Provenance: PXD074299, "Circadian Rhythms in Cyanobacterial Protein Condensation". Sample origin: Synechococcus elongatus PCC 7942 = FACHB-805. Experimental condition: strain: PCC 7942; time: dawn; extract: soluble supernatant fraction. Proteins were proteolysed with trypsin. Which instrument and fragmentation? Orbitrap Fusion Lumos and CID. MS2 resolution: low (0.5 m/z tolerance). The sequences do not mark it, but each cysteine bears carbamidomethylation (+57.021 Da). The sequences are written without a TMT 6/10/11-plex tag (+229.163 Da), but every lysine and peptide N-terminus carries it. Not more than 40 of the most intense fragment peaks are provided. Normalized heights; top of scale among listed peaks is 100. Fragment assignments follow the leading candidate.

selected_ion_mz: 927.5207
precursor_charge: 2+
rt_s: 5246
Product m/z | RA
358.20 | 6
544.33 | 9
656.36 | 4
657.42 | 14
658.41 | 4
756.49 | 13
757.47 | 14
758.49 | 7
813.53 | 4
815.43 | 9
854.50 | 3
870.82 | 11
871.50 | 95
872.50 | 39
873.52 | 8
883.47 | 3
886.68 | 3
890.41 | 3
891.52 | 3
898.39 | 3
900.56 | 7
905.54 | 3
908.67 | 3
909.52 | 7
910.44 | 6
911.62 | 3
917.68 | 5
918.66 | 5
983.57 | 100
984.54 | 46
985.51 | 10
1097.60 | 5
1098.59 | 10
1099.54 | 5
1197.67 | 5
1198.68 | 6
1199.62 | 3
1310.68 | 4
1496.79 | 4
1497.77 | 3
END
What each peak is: y6 (656.36); y7 +T (757.47); y9 +PE (983.57); y10 +D (1098.59); y11 +V (1197.67); y12 +L (1310.68); y13 +W (1496.79); b1 +Q (358.20); b2 +W (544.33); b3 +L (657.42); b4 +V (756.49); b5 +D (871.50); b7 +PE (1097.60); b8 +T (1198.68); b5-NH3 (854.50); p-H2O++ (918.66); b3 M+1 (658.41); y7 M+1 (758.49); b5 M+1 (872.50); y9 M+1 (984.54); y10 M+1 (1099.54); b8 M+1 (1199.62); y13 M+1 (1497.77)
Suggested sequence: QWLVDPETPLSALR - firm
Mods: only the fixed ones; Formula: C82[13C]4H137N20[15N]O24; Calculated monoisotopic mass: 1853.0250 Da; Precursor mass error: +1.0 ppm; Matched intensity: 82%; Cleavages seen: 7 of 13; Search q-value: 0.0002; Organism: Synechococcus elongatus; Precursor neutral mass: 1853.027 Da; Residues the ladder does not order: P6-E7, P9-R14